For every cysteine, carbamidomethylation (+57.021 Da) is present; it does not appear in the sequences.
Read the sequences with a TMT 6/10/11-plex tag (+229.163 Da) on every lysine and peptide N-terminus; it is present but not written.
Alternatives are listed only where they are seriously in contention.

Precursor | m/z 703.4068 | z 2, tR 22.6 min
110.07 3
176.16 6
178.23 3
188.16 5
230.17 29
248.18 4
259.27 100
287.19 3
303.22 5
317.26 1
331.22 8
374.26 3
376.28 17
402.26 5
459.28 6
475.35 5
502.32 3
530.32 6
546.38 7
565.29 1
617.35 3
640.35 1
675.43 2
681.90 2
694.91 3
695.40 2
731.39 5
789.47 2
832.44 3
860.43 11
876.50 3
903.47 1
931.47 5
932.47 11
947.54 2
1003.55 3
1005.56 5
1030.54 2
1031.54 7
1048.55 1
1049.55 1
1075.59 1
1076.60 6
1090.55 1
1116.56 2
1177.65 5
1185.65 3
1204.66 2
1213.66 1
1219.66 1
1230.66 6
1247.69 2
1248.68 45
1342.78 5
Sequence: TAGASNEAVK (prob. 99%)
Elemental formula: C54[13C]8H106N14[15N]2O20; Theoretical neutral mass: 1404.7978 Da; Precursor mass error: +0.9 ppm; Backbone bonds with an ion: 9 of 9; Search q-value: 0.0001; Protein's organism: Bacillus subtilis; Neutral mass: 1404.799 Da
Assigned peaks: tag ion 230.17, a1 303.22, b1 331.22, a2 374.26, y1 376.28, b2 402.26, b3 459.28, y2 475.35, a4 502.32, b4 530.32, y3 546.38, b5 617.35, y4 675.43, b6 731.39, y5 789.47, a7 832.44, b7 860.43, y6 876.50, a8 903.47, b8 931.47, y7 947.54, b9 1030.54, y9 1075.59

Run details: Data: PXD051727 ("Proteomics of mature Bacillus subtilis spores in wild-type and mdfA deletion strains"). In terms of species, the sample is from Bacillus subtilis PY79. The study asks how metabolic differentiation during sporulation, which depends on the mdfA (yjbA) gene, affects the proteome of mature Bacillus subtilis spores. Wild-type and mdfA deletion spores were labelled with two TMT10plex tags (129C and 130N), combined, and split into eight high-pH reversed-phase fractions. Digestion of the proteins employed trypsin. The instrument used was Orbitrap Fusion.